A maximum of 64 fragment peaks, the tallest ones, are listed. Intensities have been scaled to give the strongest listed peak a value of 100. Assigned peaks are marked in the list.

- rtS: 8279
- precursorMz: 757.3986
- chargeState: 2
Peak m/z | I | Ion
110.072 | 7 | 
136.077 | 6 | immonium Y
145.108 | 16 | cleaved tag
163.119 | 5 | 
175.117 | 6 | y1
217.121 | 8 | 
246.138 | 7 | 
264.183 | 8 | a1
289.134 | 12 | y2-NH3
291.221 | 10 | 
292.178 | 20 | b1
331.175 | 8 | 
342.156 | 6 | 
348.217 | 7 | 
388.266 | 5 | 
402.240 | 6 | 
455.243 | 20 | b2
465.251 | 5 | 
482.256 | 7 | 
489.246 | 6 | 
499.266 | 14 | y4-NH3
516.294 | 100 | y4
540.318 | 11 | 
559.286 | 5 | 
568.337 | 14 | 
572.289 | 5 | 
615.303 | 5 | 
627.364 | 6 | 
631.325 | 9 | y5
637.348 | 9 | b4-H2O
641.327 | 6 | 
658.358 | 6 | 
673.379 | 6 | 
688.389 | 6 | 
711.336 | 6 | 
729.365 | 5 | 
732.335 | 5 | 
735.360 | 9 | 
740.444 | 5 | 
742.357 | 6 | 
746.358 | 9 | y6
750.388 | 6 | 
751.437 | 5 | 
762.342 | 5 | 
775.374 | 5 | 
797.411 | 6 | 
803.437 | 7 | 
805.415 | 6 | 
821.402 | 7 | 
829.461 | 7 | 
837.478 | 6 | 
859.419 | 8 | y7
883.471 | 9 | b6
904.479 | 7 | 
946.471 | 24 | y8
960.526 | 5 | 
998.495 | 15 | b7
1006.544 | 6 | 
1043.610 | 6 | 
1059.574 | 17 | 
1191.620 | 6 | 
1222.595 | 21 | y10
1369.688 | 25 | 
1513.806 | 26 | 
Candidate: (itraq4)-FYLSLDDPLMR
Reliability: 99%
Calculated mass: 1512.7768 Da; Error: +3.8 ppm; Matched intensity: 46%; From protein: Protein translocase subunit SecA (secA, B5ELD9)

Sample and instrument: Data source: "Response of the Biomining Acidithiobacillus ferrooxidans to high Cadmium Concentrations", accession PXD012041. Origin (species): Acidithiobacillus ferrooxidans ATCC 53993. The study asks how the biomining acidophile Acidithiobacillus ferrooxidans ATCC 53993 copes with high cadmium concentrations. Cells grown without cadmium, cells adapted to 100 mM CdSO4 and cells given a 60 min shock in 75 mM CdSO4 were compared by iTRAQ 4-plex quantitative proteomics. The three labelled samples were pooled into one mix, which was injected three times as technical replicates. The sample: strain: ATCC 53993; material: cells; itraq mix: control (114), adapted to 100 mM CdSO4 (115), 60 min shock in 75 mM CdSO4 (116). The peptides come from proteins digested with trypsin. Instrument | TripleTOF 5600.